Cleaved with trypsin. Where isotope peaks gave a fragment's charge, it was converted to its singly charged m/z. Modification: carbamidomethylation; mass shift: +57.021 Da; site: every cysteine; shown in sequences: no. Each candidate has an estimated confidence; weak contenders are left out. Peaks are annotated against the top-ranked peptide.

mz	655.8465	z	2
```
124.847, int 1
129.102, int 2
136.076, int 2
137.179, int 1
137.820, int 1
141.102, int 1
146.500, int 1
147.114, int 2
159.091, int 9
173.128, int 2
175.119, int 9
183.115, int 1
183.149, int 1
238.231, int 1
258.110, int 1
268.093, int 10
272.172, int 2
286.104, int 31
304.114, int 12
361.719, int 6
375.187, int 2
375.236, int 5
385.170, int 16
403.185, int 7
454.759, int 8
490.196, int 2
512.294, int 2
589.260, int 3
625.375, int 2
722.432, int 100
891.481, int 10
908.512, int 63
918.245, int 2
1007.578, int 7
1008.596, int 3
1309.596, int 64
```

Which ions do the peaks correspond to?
[(175.119, "y(1) +R"), (375.236, "y(3) +SL"), (512.294, "y(4) +H"), (625.375, "y(5) +L"), (722.432, "y(6) +P"), (361.719, "y(6)++"), (908.512, "y(7) +W"), (454.759, "y(7)++"), (1007.578, "y(8) +V"), (304.114, "b(3) +DST"), (403.185, "b(4) +V"), (589.260, "b(5) +W"), (891.481, "y(7)-NH3"), (286.104, "b(3)-H2O"), (385.170, "b(4)-H2O"), (375.187, "a(4)"), (159.091, "imm W")]

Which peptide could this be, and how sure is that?
DSTVWPLHSLR
Confidence in the match: very strong, 99%